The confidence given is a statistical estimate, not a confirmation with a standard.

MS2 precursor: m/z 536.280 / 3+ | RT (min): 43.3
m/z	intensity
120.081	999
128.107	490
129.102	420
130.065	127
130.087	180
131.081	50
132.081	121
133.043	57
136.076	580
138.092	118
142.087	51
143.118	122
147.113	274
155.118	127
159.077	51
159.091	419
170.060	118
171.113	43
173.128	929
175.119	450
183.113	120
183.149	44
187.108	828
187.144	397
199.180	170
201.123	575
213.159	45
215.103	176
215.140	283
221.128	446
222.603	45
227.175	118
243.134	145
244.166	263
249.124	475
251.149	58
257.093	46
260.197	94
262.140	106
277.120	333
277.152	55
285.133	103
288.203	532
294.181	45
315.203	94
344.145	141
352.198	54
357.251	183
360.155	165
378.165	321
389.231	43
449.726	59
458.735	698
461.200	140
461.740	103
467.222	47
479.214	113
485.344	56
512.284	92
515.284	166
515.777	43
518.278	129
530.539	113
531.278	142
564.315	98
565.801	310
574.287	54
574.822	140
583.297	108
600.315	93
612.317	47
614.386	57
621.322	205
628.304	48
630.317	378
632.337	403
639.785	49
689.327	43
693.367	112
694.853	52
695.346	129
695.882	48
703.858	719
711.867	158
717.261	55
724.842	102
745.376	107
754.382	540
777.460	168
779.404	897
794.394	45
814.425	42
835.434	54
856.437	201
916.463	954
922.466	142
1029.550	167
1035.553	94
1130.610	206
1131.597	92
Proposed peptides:
1. VTFETIHFTNEIR 99%
Mods: none; Chemical formula: C73H111N19O22; Monoisotopic mass: 1605.8151 Da; Intensity explained: 57%; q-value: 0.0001
Matched peaks: Imm-F at 120.081, y7 at 916.463, a2 at 173.128, y6 at 779.404, y11(2+) at 703.858, y7(2+) at 458.735, b2 at 201.123, y12(2+) at 754.382, y2 at 288.203, int. TF at 249.124, y1 at 175.119, int. TF-CO at 221.128, y5 at 632.337, int. TI-CO at 187.144, y10(2+) at 630.317, int. FE at 277.120, int. TFE at 378.165, y9(2+) at 565.801, int. TI at 215.140, y10-H2O(2+) at 621.322, y8 at 1029.550, int. TFE-H2O at 360.155, int. EI at 243.134, y11-NH3(2+) at 695.346, b2-H2O at 183.113, int. TFET at 479.214, y12-H2O(2+) at 745.376, int. HF at 285.133, y7-H2O(2+) at 449.726, int. IH at 251.149, int. TIH at 352.198, y11-H2O(2+) at 694.853

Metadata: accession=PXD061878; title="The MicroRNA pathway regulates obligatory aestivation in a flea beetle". organism=Psylliodes chrysocephalus. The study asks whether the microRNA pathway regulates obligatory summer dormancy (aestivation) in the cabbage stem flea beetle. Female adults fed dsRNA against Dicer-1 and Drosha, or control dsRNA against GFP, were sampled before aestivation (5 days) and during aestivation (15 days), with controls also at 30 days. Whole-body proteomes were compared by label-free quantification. The sample: material: whole body, adult females (pool of 4). Protease used: trypsin. The spectra come from Q Exactive, and fragmentation was by HCD.